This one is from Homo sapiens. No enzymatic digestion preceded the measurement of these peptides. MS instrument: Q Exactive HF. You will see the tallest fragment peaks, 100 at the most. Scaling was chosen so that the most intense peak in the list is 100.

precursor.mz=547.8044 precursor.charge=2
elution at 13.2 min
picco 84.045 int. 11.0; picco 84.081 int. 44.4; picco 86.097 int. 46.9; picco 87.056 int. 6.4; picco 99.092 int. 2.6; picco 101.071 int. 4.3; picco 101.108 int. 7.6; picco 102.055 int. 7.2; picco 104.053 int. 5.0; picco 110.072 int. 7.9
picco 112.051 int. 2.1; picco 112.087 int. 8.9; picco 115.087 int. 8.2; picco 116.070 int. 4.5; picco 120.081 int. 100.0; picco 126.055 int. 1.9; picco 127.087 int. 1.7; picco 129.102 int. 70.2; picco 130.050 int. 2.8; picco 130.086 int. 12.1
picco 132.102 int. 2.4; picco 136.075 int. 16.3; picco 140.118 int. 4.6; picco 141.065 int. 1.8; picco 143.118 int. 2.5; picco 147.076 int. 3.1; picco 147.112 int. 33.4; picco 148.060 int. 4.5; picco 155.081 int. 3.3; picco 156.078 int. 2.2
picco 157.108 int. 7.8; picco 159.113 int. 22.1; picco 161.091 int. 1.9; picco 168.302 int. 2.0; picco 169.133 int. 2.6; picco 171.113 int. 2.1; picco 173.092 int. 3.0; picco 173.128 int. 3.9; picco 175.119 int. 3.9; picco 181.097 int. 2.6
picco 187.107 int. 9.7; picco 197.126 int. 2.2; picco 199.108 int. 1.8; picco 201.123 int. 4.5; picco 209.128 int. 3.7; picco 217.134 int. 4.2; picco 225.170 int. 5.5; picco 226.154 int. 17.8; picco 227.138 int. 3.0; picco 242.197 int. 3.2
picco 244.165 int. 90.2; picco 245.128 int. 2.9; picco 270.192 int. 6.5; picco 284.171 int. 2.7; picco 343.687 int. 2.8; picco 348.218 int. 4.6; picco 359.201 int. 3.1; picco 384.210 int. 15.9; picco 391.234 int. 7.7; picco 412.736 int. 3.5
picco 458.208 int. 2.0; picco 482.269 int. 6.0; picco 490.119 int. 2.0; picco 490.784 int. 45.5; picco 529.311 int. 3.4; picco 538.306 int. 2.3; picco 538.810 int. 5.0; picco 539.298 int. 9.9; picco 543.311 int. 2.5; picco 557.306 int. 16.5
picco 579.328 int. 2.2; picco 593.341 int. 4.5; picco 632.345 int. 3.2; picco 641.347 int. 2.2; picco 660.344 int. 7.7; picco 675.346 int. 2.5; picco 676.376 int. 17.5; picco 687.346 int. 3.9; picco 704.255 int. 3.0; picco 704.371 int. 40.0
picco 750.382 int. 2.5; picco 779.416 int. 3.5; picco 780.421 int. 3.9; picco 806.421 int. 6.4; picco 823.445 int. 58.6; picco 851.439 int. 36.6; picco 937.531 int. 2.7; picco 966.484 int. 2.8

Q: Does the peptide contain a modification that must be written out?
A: No modification to report.

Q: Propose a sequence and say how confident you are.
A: RTTPTFFPK
How sure: very high
Could also be: none

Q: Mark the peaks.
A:
mz,ion
147.112,y1
244.165,y2
391.234,y3
538.306,y4
359.201,b3
557.306,b5
704.371,b6
851.439,b7
129.102,y1-H2O
130.086,y1-NH3
226.154,y2-H2O
227.138,y2-NH3
687.346,b6-NH3
343.687,b6-H2O²⁺
529.311,a5
676.376,a6
823.445,a7
84.081,Imm-K-NH3
101.108,Imm-K
112.087,Imm-R-NH3
120.081,Imm-F

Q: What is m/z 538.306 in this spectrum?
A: That's y4 at m/z 538.306, in other words the last 4 residues (FFPK), charge 1+.

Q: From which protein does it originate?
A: Lysosomal alpha-glucosidase (GAA, P10253), residues 154 to 162.